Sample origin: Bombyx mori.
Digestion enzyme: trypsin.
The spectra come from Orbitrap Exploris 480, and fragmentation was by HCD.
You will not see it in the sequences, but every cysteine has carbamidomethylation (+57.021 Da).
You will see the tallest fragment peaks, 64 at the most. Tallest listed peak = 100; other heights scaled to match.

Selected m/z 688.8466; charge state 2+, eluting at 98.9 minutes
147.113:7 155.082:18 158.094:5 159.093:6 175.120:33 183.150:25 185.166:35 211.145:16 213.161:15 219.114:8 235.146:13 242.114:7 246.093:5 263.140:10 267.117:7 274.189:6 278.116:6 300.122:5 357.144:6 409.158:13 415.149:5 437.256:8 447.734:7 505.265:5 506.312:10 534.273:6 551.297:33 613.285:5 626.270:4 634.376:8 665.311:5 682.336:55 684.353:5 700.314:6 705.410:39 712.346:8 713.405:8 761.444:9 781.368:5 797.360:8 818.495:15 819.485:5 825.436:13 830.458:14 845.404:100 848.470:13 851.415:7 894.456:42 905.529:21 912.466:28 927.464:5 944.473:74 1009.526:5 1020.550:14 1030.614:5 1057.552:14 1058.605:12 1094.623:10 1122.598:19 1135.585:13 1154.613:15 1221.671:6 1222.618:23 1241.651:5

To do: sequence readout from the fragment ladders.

Precursor: m/z 688.8466; charge: 2+; neutral mass: 1375.679 Da.

The y-ion series, read from the C-terminus, with a start of 19.018 (water plus a proton):
y1 175.120: +156.102 = R
y(n) 506.312: +331.192 = residues not identified by this step
y(n) 634.376: +128.064 = Q
y(n) 705.410: +71.034 = A
y(n) 818.495: +113.085 = L/I
y(n) 905.529: +87.034 = S
y(n) 1020.550: +115.021 = D
y(n) 1135.585: +115.035 = D
y(n) 1222.618: +87.033 = S
Mass difference, last y ion to MH+: 154.07 = possibly G + P (order not shown)

The b ladder begins at 1.007 (a proton) and is read from the N-terminus:
b2 155.082: +154.075 = possibly G + P (order not shown)
b3 242.114: +87.032 = S
b4 357.144: +115.030 = D

What the steps support is <gap 154.075>SDDSLAQ<gap 331.192>R; they leave the rest open. Leu and Ile weigh the same, so both are written L.

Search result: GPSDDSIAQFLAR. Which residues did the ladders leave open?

154.075 Da is GP, whose residues add up to 154.074.
331.192 Da is FLA, whose residues add up to 331.190.
Calculated mass 1375.673 Da; observed 1375.679 Da.

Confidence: confident
Fragment assignments: 705.410 (y6), 175.120 (y1), 1222.618 (y11), 905.529 (y8), 155.082 (b2), 818.495 (y7), 1020.550 (y9), 1135.585 (y10), 506.312 (y4), 634.376 (y5), 242.114 (b3), 357.144 (b4), 415.149 (internal-PSDD), 300.122 (internal-PSD), 158.094 (y1-NH3)